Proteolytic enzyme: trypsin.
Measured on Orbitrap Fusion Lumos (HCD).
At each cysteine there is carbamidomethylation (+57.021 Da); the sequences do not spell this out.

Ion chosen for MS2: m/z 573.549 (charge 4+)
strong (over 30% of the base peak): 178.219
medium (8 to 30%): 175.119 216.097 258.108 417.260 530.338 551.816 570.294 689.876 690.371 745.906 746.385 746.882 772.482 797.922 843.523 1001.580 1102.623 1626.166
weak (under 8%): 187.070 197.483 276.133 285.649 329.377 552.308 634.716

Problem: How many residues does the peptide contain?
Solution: 20 residues long.

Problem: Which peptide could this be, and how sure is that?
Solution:
- ADALQAGASQFETSAAK[GG]LK[GG]R [fairly confident, 90%]

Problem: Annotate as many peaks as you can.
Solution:
175.119 → y1
258.108 → b3
530.338 → y3
1001.580 → y7
1102.623 → y8
417.260 → y2
772.482 → y4
843.523 → y5
551.816 → y8^2+
570.294 → b6
689.876 → y10^2+
216.097 → internal-GAS
187.070 → b2